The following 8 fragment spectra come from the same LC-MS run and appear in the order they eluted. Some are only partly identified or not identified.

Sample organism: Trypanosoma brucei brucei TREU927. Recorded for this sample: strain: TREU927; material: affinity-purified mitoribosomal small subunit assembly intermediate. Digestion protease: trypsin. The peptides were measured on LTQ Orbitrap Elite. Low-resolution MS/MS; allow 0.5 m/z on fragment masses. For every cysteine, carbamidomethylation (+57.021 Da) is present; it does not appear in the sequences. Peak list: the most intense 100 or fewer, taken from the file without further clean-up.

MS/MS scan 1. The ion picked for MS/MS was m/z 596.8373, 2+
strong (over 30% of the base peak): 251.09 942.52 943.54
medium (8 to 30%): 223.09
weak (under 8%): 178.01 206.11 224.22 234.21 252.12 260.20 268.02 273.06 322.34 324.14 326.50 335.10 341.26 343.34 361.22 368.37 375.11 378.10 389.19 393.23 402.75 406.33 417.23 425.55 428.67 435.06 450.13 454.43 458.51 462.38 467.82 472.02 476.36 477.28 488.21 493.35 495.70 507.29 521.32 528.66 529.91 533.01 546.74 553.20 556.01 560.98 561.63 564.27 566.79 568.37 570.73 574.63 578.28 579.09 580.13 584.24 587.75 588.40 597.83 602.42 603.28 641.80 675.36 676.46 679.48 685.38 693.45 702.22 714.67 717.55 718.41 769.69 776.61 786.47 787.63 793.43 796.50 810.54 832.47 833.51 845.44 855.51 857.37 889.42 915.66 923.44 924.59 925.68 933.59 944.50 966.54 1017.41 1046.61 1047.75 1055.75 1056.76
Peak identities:
- y6, 602.42
- y9 +PQN[+0.9840], 942.52
- y9^2, 472.02
- y10^2 +I, 528.66
- b2 +HI, 251.09
- y9-18, 924.59
- a2, 223.09
- parent-18^2, 587.75
- y6 M+1, 603.28
- y9-18 M+1, 925.68
- y9 M+1, 943.54
Peptide: HIPQN[+0.9840]GAITIK - 0.98
Calculated monoisotopic mass: 1191.6612 Da
Order not shown by the fragments: P3-N5, G6-K11

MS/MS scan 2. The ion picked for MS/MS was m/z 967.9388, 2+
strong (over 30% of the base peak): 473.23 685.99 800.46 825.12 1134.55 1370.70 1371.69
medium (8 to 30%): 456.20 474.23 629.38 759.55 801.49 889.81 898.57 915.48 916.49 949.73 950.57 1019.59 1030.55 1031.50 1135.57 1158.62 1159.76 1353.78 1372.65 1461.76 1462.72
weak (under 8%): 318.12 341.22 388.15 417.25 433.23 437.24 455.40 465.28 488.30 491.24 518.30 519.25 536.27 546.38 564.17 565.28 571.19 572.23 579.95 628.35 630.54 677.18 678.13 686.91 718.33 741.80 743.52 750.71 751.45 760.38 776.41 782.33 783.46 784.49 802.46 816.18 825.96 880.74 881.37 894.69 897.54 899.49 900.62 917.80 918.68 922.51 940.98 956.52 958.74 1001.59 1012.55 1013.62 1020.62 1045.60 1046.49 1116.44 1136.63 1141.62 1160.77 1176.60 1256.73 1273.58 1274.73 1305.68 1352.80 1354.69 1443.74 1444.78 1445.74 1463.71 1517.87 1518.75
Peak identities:
- y4, 473.23
- y6 +GV, 629.38
- y7 +N, 743.52
- y8 +G, 800.46
- y9 +D, 915.48
- y10 +D, 1030.55
- y11 +K, 1158.62
- y12 +D, 1273.58
- y13 +P, 1370.70
- y13^2, 685.99
- y14^2 +F, 759.55
- y15^2 +M, 825.12
- y16^2 +E, 889.81
- b4, 417.25
- b7 +FPD, 776.41
- b9 +KD, 1019.59
- b10 +D, 1134.55
- b12 +GN, 1305.68
- b14 +GV, 1461.76
- y4-17, 456.20
- y8-17, 783.46
- y9-18, 897.54
- y10-18, 1012.55
- y11-17, 1141.62
- b5-18, 546.38
- b9-18, 1001.59
- b10-18, 1116.44
- b14-18, 1443.74
- a5, 536.27
- y4 M+1, 474.23
- y6 M+1, 630.54
- y8-17 M+1, 784.49
- y8 M+1, 801.49
- y9 M+1, 916.49
- b9 M+1, 1020.62
- y10 M+1, 1031.50
- b10 M+1, 1135.57
- y11 M+1, 1159.76
- y12 M+1, 1274.73
- y13 M+1, 1371.69
- b14 M+1, 1462.72
Peptide: VGEMFPDKDDGNGVPNSR at M+1 - 0.99
Calculated monoisotopic mass: 1932.8636 Da
Order not shown by the fragments: V1-G2, G13-V14, P15-R18

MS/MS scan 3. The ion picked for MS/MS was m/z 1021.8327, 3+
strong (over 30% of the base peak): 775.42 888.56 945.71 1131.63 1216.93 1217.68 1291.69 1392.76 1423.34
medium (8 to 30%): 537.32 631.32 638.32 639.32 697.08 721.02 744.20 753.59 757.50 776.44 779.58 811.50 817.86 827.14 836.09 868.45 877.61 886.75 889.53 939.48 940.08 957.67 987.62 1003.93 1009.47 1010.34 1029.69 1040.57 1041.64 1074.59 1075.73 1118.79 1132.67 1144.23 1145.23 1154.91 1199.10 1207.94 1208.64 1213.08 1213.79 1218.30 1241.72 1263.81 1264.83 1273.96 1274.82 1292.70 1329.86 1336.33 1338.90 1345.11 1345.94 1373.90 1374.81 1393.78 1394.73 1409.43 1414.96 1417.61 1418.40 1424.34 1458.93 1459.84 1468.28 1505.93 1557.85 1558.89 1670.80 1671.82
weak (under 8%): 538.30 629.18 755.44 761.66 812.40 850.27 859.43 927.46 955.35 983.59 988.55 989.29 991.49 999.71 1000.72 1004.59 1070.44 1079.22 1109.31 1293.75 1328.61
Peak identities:
- y5, 537.32
- y6 +T, 638.32
- y7 +H, 775.42
- y8 +L, 888.56
- y9 +V, 987.62
- y10 +S, 1074.59
- y11 +G, 1131.63
- y12 +C, 1291.69
- y13 +T, 1392.76
- y13^2, 697.08
- y14 +L, 1505.93
- y14^2, 753.59
- y22^2, 1118.79
- y24^2 +PV, 1216.93
- y26^2 +ED, 1338.90
- y28^3 +GT, 945.71
- b6, 631.32
- b9 +PVR, 983.59
- b12 +GNS, 1241.72
- b13 +S, 1328.61
- b16 +TGA, 1557.85
- b16^2, 779.58
- b17 +L, 1670.80
- b17^2, 836.09
- b18^2 +T, 886.75
- b24^2, 1213.08
- b25^2 +T, 1263.81
- b26^2 +Y, 1345.11
- b27^2 +G, 1373.90
- b28^2 +V, 1423.34
- b29^2 +A, 1458.93
- b18-18^2, 877.61
- b19-18^2, 957.67
- b21-18^2, 1029.69
- b22-18^2, 1079.22
- b26-18^2, 1336.33
- b10 or y21^2, 1040.57
- y6 M+1, 639.32
- y7 M+1, 776.44
- y8 M+1, 889.53
- y9 M+1, 988.55
- y10 M+1, 1075.73
- y11 M+1, 1132.67
- y12 M+1, 1292.70
- y13 M+1, 1393.78
- b16 M+1, 1558.89
- b17 M+1, 1671.82
Peptide: VEGTEDPVRGNSSTGALTCGSVLHTYGVAK at M+1 - 0.99
Calculated monoisotopic mass: 3061.4775 Da
Order not shown by the fragments: V1-E2, G3-T4, E5-D6, P7-V8, G10-S12, T14-A16

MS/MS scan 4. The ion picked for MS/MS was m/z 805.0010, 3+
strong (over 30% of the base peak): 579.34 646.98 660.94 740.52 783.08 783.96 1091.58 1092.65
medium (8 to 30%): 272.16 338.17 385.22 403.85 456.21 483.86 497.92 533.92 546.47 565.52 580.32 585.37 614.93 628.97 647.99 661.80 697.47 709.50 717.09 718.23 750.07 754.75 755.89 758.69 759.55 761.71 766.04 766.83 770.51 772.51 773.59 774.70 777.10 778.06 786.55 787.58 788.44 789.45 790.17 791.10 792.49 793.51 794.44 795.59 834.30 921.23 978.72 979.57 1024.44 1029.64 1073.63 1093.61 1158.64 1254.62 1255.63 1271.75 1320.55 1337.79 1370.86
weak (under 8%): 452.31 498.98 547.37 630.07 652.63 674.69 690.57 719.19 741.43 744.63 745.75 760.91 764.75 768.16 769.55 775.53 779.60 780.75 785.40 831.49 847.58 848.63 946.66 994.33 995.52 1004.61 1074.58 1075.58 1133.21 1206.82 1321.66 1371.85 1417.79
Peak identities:
- y4, 456.21
- y6 +FD, 718.23
- y7 +L, 831.49
- y9 +PY, 1091.58
- y9^2, 546.47
- y10 +Y, 1254.62
- y11 +Y, 1417.79
- y12^2 +C, 789.45
- b2 +DR, 272.16
- b6, 834.30
- b8^2 +CY, 579.34
- b9 +Y, 1320.55
- b9^2, 660.94
- b12^2 +PYL, 847.58
- b13^2 +F, 921.23
- b14^2 +D, 978.72
- b17^2 +HGD, 1133.21
- b17^3, 755.89
- b7^2 or y8^2, 497.92
- y11^2 or b10^2, 709.50
- y6 M+1, 719.19
- y9 M+1, 1092.65
- y10 M+1, 1255.63
- b9 M+1, 1321.66
Peptide: DRDM[+15.9949]YHCYYPYLFDHGDK at M+2 - 0.99
Calculated monoisotopic mass: 2409.9783 Da
Order not shown by the fragments: D1-R2, D3-H6, P10-Y11, H15-D17

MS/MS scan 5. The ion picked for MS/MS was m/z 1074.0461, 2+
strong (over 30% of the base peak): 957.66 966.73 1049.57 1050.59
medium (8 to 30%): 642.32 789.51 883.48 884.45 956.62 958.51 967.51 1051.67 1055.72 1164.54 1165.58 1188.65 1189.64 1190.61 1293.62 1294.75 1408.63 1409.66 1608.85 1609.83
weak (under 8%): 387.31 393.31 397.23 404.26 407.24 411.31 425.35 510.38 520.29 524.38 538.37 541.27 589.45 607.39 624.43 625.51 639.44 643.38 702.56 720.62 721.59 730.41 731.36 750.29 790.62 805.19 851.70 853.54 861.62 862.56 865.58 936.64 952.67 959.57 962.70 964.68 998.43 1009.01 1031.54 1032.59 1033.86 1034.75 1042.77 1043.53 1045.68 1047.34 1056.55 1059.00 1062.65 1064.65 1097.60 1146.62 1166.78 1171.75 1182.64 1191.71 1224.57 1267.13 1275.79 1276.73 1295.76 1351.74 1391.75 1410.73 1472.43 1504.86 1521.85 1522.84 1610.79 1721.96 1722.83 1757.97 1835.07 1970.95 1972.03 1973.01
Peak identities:
- y3 +TQR, 404.26
- y4 +H, 541.27
- y5 +T, 642.32
- y6 +F, 789.51
- y8 +PY, 1049.57
- y9 +D, 1164.54
- y10 +E, 1293.62
- y11 +D, 1408.63
- y12 +I, 1521.85
- y13 +S, 1608.85
- y14 +L, 1721.96
- y14^2, 861.62
- y16^2 +PL, 966.73
- b4, 425.35
- b5 +L, 538.37
- b6 +S, 625.51
- b8 +ID, 853.54
- b10 +ED, 1097.60
- b13 +PYF, 1504.86
- b17, 1972.03
- y3-17, 387.31
- y4-17, 524.38
- y8-18, 1031.54
- y8-17, 1032.59
- y9-18, 1146.62
- y16-18^2, 957.66
- b4-18, 407.24
- b5-18, 520.29
- b6-18, 607.39
- b7-18, 720.62
- b9-18, 964.68
- a5, 510.38
- y5 M+1, 643.38
- b7-18 M+1, 721.59
- y6 M+1, 790.62
- y8 M+1, 1050.59
- y9 M+1, 1165.58
- y10 M+1, 1294.75
- y11 M+1, 1409.66
- y12 M+1, 1522.84
- y13 M+1, 1609.83
- y14 M+1, 1722.83
- b17 M+1, 1973.01
Peptide: TLPLLSIDEDPYFTHTQR at M+1 - 0.99
Calculated monoisotopic mass: 2145.0742 Da
Order not shown by the fragments: T1-L2, P3-L4, P11-Y12, T16-Q17

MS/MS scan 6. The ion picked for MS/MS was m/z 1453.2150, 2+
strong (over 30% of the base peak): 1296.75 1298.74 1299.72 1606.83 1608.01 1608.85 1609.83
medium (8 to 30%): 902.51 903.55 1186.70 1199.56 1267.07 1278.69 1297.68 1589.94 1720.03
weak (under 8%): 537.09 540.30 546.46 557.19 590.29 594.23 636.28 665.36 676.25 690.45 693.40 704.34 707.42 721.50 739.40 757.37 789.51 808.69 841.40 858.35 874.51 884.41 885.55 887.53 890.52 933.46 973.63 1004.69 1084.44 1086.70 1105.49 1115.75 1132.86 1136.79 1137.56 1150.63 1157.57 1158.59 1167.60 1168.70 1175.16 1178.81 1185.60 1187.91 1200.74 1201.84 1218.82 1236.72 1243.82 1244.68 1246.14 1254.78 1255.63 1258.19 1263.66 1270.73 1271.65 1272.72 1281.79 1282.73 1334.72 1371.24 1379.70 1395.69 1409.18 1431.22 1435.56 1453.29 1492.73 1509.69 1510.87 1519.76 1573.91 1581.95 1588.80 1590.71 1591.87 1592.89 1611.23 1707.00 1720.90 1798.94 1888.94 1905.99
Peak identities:
- y5, 590.29
- y9, 973.63
- y11 +PE, 1199.56
- y12 +P, 1296.75
- y15 +PNV, 1606.83
- y16 +L, 1720.03
- y17 +W, 1905.99
- y22^2, 1267.07
- b5, 739.40
- b8 +YPW, 1185.60
- b9 +L, 1298.74
- b12 +PNV, 1608.85
- y12-18, 1278.69
- y15-18, 1588.80
- y15-17, 1589.94
- y17-17, 1888.94
- b5-18, 721.50
- b6-18, 884.41
- b8-18, 1167.60
- b12-17, 1591.87
- a8, 1157.57
- a9, 1270.73
- b6 or y8, 902.51
- y11 M+1, 1200.74
- y12 M+1, 1297.68
- b9 M+1, 1299.72
- b12-17 M+1, 1592.89
- y15 M+1, 1608.01
- b12 M+1, 1609.83
- y16 M+1, 1720.90
Peptide: WWHTQYPWLPNVPPEAAQIDEAQK at M+1 - 0.95
Calculated monoisotopic mass: 2903.4031 Da
Order not shown by the fragments: H3-Q5, Y6-P7, P10-V12, P14-E15, A16-I19, D20-K24

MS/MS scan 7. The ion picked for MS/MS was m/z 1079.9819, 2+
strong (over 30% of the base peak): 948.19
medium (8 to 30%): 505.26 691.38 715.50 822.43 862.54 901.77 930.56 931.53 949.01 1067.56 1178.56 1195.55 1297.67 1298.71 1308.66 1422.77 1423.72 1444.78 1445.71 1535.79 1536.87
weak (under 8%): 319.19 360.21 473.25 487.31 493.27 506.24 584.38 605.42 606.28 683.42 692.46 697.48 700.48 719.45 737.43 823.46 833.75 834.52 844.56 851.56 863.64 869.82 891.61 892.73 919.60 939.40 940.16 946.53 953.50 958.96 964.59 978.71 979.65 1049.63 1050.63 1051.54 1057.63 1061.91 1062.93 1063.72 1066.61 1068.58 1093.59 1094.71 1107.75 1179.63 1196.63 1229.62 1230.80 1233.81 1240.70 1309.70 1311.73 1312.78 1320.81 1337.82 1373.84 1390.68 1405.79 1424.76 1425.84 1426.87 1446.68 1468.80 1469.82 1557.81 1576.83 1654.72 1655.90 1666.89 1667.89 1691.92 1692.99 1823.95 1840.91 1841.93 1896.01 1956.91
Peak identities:
- y3 +N[+0.9840]GK, 319.19
- y4 +W, 505.26
- y5 +W, 691.38
- y6 +M, 822.43
- y7 +M, 953.50
- y8 +N, 1067.56
- y9 +Q, 1195.55
- y10 +I, 1308.66
- y11 +N, 1422.77
- y12 +L, 1535.79
- y13 +M, 1666.89
- y15^2 +PM, 948.19
- b4, 493.27
- b6 +ML, 737.43
- b7 +N, 851.56
- b8 +I, 964.59
- b11 +QNM, 1337.82
- b12 +M, 1468.80
- b13 +W, 1654.72
- b14 +W, 1840.91
- y4-18, 487.31
- y9-17, 1178.56
- b5-18, 606.28
- b6-18, 719.45
- b7-17, 834.52
- b8-18, 946.53
- y4 M+1, 506.24
- y5 M+1, 692.46
- y8 M+1, 1068.58
- y9-17 M+1, 1179.63
- y9 M+1, 1196.63
- y11 M+1, 1423.72
- b12 M+1, 1469.82
- y12 M+1, 1536.87
- b13 M+1, 1655.90
- y13 M+1, 1667.89
- b14 M+1, 1841.93
Peptide: YTPMMLNIQNMMWWN[+0.9840]GK - 0.95
Calculated monoisotopic mass: 2157.9508 Da
Order not shown by the fragments: Y1-T2, P3-M4, N15-K17

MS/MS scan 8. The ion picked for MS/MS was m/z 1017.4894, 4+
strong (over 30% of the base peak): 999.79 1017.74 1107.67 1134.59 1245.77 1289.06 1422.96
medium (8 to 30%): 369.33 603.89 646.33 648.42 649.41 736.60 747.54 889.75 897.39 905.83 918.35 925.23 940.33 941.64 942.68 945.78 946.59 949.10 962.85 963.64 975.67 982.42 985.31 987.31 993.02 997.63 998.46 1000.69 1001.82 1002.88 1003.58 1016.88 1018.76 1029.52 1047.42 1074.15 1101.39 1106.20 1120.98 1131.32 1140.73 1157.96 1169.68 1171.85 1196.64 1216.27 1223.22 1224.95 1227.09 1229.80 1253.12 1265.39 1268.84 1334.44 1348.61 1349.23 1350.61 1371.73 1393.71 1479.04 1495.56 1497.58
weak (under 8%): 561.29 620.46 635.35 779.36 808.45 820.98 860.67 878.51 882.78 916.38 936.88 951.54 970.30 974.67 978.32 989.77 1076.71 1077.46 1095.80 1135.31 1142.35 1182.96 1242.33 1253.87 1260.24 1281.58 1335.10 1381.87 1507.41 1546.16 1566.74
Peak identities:
- y7, 648.42
- y8 +V, 747.54
- y10 +DT, 963.64
- y11 +L, 1076.71
- y18^2, 951.54
- y30^3, 1106.20
- b12, 1495.56
- b23^2, 1348.61
- b25^3 +FF, 997.63
- b28^3 +LDT, 1107.67
- b33^3, 1245.77
- a9, 1077.46
Peptide: NFWMTAHCGNYIELADLQHPPSIFFLDTVSATGQGK at M+1 - 0.50; N[+0.9840]FWMTAHCGNYIELADLQHPPSIFFLDTVSATGQGK - 0.30
The 1 Da shift has two readings: isotope or deamidation.